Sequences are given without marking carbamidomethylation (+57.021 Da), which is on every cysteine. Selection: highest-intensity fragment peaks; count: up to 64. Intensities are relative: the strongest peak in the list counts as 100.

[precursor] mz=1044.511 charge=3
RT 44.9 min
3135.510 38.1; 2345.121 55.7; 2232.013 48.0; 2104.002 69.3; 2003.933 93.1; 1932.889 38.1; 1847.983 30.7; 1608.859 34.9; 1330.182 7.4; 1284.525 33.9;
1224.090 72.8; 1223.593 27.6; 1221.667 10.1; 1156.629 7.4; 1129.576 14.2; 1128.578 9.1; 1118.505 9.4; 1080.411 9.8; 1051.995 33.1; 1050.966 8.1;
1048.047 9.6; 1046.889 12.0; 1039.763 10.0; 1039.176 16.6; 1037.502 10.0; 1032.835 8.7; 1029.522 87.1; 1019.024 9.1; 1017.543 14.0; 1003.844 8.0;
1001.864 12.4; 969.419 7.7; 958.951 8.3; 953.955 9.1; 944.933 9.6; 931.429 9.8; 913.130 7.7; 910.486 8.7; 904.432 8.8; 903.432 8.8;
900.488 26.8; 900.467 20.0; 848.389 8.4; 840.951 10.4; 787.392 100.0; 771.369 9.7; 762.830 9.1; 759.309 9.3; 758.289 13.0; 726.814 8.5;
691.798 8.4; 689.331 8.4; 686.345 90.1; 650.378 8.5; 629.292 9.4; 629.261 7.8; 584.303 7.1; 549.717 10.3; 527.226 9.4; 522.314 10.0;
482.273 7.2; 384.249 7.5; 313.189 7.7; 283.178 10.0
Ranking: {"EHEGASFPDAGWPAAPALGAAVELTPDAVER": "high"}
Modifications: none; Theoretical neutral mass: 3130.4996 Da; Intensity explained: 63%; Bond coverage: 11 of 30; Protein match: Histidine triad (HIT) hydrolase (CCNA_01215, A0A0H3C7E5); Protein's organism: Caulobacter vibrioides; Stretches of unproven order: E1-G11, P13-A14, P16-G19, P26-R31
Fragment annotation: 787.39 y7; 2003.93 b21; 686.35 y6; 1029.52 y9; 1224.09 b25++ isotope; 2345.12 b24; 2232.01 b23; 1932.89 b20; 1608.86 y16; 1284.53 b12; 1052.00 b22++; 1847.98 y19; 1223.59 b25++; 900.49 y8; 1017.54 y20++; 549.72 b11++; 931.43 b19++; 527.23 int PDAGW; 1128.58 y10; 726.81 b14++; 313.19 int ALGA

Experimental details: Source organism: Caulobacter vibrioides NA1000. Recorded for this sample: strain: NA1000; material: whole cells. Digestion: trypsin. Acquisition instrument: timsTOF Pro.